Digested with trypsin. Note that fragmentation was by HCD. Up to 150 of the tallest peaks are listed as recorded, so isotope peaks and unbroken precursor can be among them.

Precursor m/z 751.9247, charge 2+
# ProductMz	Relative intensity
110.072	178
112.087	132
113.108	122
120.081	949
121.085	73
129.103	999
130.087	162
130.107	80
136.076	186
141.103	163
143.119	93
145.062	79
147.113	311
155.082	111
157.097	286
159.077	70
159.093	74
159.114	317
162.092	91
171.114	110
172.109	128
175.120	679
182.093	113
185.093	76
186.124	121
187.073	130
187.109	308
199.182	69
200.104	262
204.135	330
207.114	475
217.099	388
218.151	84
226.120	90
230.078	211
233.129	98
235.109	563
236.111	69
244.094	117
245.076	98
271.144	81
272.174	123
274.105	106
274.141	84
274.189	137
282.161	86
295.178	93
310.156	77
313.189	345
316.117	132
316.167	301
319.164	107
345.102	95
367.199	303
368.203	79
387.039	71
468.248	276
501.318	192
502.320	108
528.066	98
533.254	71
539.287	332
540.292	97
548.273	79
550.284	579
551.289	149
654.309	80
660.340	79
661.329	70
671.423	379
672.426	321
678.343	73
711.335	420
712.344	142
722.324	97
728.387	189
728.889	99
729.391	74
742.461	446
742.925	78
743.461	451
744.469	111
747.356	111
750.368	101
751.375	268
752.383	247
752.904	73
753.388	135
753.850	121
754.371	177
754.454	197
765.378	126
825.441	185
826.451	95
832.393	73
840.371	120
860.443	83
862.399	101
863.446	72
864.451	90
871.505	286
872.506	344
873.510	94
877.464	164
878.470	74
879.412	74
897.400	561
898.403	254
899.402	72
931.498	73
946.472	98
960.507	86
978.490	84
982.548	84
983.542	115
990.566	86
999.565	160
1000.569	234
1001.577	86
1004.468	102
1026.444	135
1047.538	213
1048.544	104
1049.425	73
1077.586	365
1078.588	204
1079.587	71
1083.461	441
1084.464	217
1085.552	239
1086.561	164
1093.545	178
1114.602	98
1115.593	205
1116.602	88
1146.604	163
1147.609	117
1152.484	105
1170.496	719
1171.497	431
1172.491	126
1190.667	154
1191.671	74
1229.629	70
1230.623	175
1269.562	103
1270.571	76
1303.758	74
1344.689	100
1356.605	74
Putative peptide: QALISLSDKTDLAK - highly likely
Elemental formula: C65H115N17O23; Backbone bonds with an ion: 6 of 13; Order not fixed by the main ion series: Q1-A2, S5-L6, S7-L12
Labelled peaks: y1 147.113, y2 218.151, y8 877.464, y10 1077.586, y11 1190.667, y12 1303.758, b2 200.104, b3 313.189, y1-18 129.103, y1-17 130.087, y8-17 860.443, b2-18 182.093, b3-18 295.178, a2 172.109, prec-18(2+) 742.925, y1-18 13C 130.107, y8 13C 878.470, y10 13C 1078.588, y10 13C2 1079.587, y11 13C 1191.671
Apparently also in the isolation window: FSVSGEGEGDATYGK, charge 2, m/z 752.33; its peaks: y2 204.135, b2 235.109, y3 367.199, y4 468.248, y5 539.287, y6 654.309, y7 711.335, y8 840.371, y9 897.400, y10 1026.444, y11 1083.461, y12 1170.496, y13 1269.562, y14 1356.605